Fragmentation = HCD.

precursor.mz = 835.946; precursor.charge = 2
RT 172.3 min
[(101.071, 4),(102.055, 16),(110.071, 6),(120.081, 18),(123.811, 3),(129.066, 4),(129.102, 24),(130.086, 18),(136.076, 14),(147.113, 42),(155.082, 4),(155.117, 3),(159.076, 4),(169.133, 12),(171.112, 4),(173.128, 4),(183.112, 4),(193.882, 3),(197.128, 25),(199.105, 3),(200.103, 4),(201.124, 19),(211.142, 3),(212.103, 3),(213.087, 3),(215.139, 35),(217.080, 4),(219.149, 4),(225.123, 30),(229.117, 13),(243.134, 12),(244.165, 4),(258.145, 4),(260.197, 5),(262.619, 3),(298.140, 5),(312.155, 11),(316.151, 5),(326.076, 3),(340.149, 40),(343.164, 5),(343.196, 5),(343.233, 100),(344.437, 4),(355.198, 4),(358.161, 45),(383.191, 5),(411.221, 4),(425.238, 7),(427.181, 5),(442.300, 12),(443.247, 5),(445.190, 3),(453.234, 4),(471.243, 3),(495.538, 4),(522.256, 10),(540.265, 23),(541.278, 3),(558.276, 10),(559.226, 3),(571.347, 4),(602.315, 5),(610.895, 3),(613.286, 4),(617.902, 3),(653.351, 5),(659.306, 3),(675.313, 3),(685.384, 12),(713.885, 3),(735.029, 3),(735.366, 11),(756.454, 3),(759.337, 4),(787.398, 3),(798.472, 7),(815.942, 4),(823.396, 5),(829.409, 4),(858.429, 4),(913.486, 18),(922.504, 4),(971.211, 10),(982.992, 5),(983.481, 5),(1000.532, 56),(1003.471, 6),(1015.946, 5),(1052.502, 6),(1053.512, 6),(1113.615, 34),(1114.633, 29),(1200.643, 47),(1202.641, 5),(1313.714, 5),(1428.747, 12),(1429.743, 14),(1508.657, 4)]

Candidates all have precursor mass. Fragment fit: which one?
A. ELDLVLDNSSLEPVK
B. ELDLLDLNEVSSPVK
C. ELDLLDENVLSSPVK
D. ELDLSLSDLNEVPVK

The answer is D.

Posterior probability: 0.99
Peak assignments: 102.055 is a1, 129.102 is y1-H2O, 130.086 is y1-NH3, 147.113 is y1, 169.133 is internal VP-CO, 173.128 is internal LS-CO, 183.112 is internal LS-H2O, 197.128 is internal VP, 201.124 is internal LS, 215.139 is a2, 225.123 is b2-H2O, 229.117 is internal LD, 243.134 is b2, 298.140 is internal DLS-H2O, 316.151 is internal DLS, 340.149 is b3-H2O, 343.233 is y3, 358.161 is b3, 425.238 is internal EVPV, 442.300 is y4, 443.247 is a4, 453.234 is b4-H2O, 471.243 is b4, 540.265 is b5-H2O, 558.276 is b5, 571.347 is y5, 653.351 is b6-H2O, 685.384 is y6, 798.472 is y7, 913.486 is y8, 1000.532 is y9, 1113.615 is y10, 1200.643 is y11, 1313.714 is y12, 1428.747 is y13, 1429.743 is y13 M+1